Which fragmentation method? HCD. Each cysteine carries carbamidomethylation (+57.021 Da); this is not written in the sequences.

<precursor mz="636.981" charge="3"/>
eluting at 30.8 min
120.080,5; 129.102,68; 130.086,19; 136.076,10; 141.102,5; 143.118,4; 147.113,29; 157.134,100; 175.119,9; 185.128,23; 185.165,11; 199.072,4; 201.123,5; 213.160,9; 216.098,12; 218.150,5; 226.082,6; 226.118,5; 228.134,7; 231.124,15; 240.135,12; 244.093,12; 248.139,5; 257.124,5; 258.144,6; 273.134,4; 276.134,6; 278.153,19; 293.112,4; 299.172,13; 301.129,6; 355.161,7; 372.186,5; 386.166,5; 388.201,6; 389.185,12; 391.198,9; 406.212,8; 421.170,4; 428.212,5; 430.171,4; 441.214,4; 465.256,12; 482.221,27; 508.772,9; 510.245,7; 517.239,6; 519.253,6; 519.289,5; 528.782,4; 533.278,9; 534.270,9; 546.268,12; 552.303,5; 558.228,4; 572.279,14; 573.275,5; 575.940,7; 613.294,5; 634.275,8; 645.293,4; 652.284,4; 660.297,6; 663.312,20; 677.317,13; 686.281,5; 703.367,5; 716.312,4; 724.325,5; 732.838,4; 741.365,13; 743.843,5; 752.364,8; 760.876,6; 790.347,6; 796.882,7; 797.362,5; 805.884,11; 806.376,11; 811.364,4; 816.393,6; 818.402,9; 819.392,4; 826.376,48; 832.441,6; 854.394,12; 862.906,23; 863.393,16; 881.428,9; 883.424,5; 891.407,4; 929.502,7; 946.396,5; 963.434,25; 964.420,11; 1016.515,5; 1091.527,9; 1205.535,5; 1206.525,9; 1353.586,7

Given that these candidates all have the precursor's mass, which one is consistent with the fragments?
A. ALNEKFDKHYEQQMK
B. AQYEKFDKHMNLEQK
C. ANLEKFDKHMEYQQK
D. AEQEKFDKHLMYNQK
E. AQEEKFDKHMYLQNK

(A)

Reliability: 99%
Peak identities:
y1 147.113
y2 278.153
y3 406.212
y4 534.270
y5 663.312
y6 826.376
y7 963.434
y7(2+) 482.221
y8 1091.527
y8(2+) 546.268
y10(2+) 677.317
y11(2+) 741.365
y12(2+) 805.884
y13(2+) 862.906
b2 185.128
b3 299.172
b4 428.212
b7 818.402
b12(2+) 752.364
b13(2+) 816.393
y1-H2O 129.102
y1-NH3 130.086
y3-H2O 388.201
y3-NH3 389.185
y4-NH3 517.239
y12-H2O(2+) 796.882
y13-NH3(2+) 854.394
b9-H2O(2+) 533.278
a2 157.134
internal NE-CO 216.098
internal NE-H2O 226.082
internal LN 228.134
internal EK-H2O 240.135
internal NE 244.093
internal QQ 257.124
internal EK 258.144
internal HY-CO 273.134
internal YE 293.112
internal HY 301.129
internal NEK 372.186
internal EQQ 386.166
internal KFD 391.198
internal YEQ 421.170
internal HYE 430.171
internal NEKF 519.253
internal KFDK 519.289
internal HYEQ 558.228
immonium F 120.080
immonium Y 136.076